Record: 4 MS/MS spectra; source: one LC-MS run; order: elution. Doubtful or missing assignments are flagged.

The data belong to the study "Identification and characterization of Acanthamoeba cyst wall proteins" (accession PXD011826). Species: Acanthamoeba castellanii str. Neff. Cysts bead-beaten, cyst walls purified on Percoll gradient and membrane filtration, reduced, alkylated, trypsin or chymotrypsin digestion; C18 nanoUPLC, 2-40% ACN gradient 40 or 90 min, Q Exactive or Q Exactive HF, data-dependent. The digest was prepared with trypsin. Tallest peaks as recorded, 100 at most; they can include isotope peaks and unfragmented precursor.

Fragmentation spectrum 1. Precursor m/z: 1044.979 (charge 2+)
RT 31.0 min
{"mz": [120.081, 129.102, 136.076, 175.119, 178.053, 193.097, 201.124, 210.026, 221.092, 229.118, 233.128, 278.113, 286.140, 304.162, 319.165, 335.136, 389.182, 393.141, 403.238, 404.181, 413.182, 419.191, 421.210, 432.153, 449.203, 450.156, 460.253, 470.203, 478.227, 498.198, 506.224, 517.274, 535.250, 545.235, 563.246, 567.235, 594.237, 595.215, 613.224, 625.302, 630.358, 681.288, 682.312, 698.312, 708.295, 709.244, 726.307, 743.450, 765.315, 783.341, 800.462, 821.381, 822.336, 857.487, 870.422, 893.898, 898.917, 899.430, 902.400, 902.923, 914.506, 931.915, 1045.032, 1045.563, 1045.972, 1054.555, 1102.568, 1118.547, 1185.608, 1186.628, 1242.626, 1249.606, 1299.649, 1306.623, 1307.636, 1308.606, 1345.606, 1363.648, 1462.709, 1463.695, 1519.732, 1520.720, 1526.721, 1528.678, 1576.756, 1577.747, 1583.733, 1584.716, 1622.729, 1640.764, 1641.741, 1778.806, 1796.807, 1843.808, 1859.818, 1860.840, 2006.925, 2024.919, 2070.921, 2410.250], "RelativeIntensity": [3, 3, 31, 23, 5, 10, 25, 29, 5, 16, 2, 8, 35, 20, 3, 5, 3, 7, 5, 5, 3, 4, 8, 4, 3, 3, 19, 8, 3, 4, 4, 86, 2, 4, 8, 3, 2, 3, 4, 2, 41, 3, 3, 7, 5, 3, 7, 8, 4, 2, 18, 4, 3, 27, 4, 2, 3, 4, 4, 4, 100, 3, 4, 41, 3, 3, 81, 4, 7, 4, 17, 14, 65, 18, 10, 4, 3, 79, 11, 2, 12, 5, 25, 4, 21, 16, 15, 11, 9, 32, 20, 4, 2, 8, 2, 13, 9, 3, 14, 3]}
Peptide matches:
  DIGYGAMPLMGTRDIGYGAM: about even
Explained peaks: 136.076 (immonium Y); 201.124 (a2); 221.092 (y2); 229.118 (b2); 278.113 (y3); 286.140 (b3); 421.210 (a4); 449.203 (b4); 478.227 (a5); 498.198 (y5); 506.224 (b5); 708.295 (b7); 726.307 (y7); 893.898 (y17-NH3++); 902.400 (y17++); 1363.648 (b13); 1583.733 (y15); 1622.729 (y16-H2O); 1640.764 (y16); 1843.808 (y18-NH3); 1860.840 (y18)

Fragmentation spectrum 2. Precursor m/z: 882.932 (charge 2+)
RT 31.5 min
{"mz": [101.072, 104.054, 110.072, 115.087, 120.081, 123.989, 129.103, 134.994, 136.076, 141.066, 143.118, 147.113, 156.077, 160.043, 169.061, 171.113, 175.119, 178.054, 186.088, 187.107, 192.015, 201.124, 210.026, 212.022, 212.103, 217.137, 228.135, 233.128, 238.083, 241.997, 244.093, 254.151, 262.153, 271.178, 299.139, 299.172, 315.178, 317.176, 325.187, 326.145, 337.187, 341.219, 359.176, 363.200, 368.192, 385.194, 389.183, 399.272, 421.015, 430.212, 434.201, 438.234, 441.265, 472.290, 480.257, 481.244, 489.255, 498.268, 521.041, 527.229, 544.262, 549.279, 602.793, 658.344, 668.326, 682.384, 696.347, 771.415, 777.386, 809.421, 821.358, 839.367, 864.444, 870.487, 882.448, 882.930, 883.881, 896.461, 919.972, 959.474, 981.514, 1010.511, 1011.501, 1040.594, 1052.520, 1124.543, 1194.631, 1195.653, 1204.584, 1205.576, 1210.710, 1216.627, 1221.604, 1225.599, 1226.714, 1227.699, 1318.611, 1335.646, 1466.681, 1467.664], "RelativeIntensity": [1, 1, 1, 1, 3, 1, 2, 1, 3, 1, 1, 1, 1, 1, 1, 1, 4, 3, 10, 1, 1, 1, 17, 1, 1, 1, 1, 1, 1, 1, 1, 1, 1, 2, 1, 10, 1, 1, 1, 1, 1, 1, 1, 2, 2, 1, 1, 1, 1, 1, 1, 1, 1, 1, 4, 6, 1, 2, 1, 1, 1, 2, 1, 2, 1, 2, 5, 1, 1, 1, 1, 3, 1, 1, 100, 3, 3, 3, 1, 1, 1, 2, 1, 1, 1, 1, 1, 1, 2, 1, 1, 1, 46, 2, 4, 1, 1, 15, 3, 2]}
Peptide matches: no reliable match

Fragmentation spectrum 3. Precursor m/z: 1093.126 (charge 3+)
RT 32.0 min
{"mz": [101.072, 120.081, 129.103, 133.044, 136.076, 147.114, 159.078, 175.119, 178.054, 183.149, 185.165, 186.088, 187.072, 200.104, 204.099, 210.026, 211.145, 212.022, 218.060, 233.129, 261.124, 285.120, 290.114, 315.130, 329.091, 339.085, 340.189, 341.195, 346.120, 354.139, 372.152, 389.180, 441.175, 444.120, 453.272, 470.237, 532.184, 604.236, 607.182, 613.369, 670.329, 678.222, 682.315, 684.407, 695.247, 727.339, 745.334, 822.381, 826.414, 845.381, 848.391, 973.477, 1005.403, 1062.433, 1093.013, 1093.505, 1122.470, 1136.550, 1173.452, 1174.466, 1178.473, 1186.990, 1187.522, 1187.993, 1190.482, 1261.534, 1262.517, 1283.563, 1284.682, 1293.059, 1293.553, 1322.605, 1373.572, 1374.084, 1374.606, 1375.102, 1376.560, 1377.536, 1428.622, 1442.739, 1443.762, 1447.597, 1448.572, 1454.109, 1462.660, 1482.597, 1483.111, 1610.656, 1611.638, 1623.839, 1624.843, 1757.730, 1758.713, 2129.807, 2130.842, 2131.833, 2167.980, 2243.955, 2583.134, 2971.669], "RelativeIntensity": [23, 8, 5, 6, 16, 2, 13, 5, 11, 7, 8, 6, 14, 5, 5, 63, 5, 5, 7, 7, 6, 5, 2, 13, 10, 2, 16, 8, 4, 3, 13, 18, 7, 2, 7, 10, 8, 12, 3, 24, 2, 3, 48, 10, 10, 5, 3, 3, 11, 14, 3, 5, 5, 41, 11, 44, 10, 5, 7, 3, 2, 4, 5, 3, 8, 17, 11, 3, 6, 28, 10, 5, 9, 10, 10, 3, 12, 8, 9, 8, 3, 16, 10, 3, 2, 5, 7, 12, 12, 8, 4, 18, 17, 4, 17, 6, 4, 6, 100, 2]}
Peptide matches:
  DAQGC(+57.02)YPIELGC(+57.02)GVFYADAQGC(+57.02)YPDEHGK: more likely than not
Explained peaks: 101.072 (immonium Q); 120.081 (immonium F); 129.103 (y1-H2O); 133.044 (immonium C(cam)); 136.076 (immonium Y); 147.114 (y1); 159.078 (a2); 183.149 (int. PI-CO); 186.088 (int. QG); 187.072 (b2); 200.104 (int. AQ); 211.145 (int. PI); 218.060 (int. GC(+57.02)); 233.129 (int. YP-CO); 261.124 (int. YP); 315.130 (b3); 340.189 (int. PIE); 341.195 (int. PIE 13C); 346.120 (int. QGC(+57.02)); 354.139 (b4-H2O); 372.152 (b4); 453.272 (int. PIEL); 470.237 (y4); 532.184 (b5); 670.329 (int. PIELGC(+57.02)); 678.222 (b6-NH3); 682.315 (y6); 695.247 (b6); 845.381 (y7); 1005.403 (y8); 1062.433 (y9); 1122.470 (y20++); 1173.452 (y10-NH3); 1178.473 (y21-NH3++); 1186.990 (y21++); 1187.522 (b11-NH3); 1190.482 (y10); 1261.534 (y11); 1283.563 (y23-NH3++); 1376.560 (y12); 1447.597 (y13); 1610.656 (y14); 1757.730 (y15); 2130.842 (y19); 2131.833 (y19 13C); 2243.955 (y20); 2583.134 (y23)

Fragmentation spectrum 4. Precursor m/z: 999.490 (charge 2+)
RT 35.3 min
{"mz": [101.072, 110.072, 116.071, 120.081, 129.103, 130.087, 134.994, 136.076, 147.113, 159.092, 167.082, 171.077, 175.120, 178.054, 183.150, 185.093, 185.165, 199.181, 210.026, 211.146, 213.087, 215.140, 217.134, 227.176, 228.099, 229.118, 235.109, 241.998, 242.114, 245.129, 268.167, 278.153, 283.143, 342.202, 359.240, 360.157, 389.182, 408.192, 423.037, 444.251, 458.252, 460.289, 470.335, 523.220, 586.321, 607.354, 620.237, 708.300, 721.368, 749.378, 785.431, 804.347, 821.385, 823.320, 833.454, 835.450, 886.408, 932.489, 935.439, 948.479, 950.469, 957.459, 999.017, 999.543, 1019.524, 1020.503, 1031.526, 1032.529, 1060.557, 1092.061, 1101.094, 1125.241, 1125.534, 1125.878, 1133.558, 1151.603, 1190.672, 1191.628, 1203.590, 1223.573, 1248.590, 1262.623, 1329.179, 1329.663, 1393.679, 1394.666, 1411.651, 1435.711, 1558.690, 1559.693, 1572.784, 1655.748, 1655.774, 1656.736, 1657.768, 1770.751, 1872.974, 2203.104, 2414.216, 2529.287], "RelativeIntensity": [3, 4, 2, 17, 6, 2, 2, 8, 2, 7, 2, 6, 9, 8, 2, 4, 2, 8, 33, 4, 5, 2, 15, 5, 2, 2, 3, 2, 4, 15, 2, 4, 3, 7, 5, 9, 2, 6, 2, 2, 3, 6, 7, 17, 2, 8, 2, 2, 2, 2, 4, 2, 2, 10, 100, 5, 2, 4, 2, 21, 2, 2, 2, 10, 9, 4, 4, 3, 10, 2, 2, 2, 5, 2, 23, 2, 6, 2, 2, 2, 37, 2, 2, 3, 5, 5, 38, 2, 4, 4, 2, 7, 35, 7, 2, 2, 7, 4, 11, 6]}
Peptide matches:
  ILDPFYDNADPEFTALR with an M+1 precursor: almost certain
Chemical formula: C92H133N21O29
Monoisotopic mass: 1995.9578 Da
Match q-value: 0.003
Explained peaks: 120.081 (immonium F); 136.076 (immonium Y); 175.120 (y1); 185.093 (int. DP-CO); 199.181 (a2); 213.087 (int. DP); 217.134 (int. PF-CO); 227.176 (b2); 229.118 (int. LD); 245.129 (int. PF); 342.202 (b3); 359.240 (y3); 360.157 (int. DPF); 408.192 (int. PFY); 460.289 (y4); 523.220 (int. DPFY); 586.321 (b5); 607.354 (y5); 708.300 (int. PFYDNA); 749.378 (b6); 833.454 (y7); 948.479 (y8); 1019.524 (y9); 1133.558 (y10); 1248.590 (y11); 1411.651 (y12); 1558.690 (y13); 1559.693 (y13 13C); 1655.774 (y14)